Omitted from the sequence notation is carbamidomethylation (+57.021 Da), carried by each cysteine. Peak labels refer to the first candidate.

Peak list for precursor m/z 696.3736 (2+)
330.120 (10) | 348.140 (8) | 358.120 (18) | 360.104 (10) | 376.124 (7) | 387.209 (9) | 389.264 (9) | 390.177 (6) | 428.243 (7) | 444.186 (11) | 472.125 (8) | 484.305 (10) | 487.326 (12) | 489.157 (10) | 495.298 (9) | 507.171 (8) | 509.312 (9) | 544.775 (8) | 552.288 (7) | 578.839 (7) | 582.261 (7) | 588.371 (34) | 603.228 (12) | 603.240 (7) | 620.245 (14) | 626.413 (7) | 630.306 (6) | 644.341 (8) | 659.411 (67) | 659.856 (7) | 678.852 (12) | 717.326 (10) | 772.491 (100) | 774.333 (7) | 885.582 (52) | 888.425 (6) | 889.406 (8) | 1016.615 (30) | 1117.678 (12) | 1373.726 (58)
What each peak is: y5 = 487.326 | y6 +T = 588.371 | y7 +A = 659.411 | y8 +L = 772.491 | y9 +L = 885.582 | y10 +M = 1016.615 | y11 +T = 1117.678 | b4 = 376.124 | b5 +M = 507.171 | b6 +L = 620.245 | y12-H2O++ = 578.839 | b4-H2O = 358.120 | b5-H2O = 489.157
Proposed peptide: CGGTMLLATVVAAK (firm)
PTMs: only the fixed ones
Molecular formula: C59H106N16O18S2
Precursor mass error: +1.0 ppm
Bonds covered: 7 of 13
From protein: Polyribonucleotide nucleotidyltransferase (pnp, A0A3M7TIS5)
Residues: 38-51
Taxon: Chryseobacterium nematophagum

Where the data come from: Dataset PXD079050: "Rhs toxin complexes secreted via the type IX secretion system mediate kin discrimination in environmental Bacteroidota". Sample organism: Chryseobacterium nematophagum. Recorded for this sample: material: culture supernatant (secreted proteins); genotype: wild type; time: overnight culture; extract: TCA precipitation. The protease here was trypsin. The data come from timsTOF HT.